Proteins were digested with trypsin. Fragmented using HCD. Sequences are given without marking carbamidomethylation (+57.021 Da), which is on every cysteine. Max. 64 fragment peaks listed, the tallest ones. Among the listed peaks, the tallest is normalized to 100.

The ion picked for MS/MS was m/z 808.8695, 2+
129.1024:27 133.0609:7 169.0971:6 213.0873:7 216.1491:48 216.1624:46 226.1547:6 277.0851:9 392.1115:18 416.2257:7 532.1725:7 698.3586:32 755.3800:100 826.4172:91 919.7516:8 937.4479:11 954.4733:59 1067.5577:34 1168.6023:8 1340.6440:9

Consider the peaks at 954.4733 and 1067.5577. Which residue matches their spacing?
The gap comes to 113.0844. The residue that fits is leucine or isoleucine (L/I), residue mass 113.0841.

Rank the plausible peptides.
{"M[Oxidation]EDGTLQAGPGGASGPR": "secure"}

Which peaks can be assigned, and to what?
213.0873,b2-CH4SO
277.0851,b2
392.1115,b3
416.2257,y4
532.1725,b5-H2O
698.3586,y8
755.3800,y9
826.4172,y10
937.4479,y11-NH3
954.4733,y11
1067.5577,y12
1168.6023,y13
1340.6440,y15

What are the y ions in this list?
y4, y8, y9, y10, y11, y12, y13 and y15.

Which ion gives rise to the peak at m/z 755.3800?
mz=755.3800; ion=y9; description=the last 9 residues (GPGGASGPR), charge 1+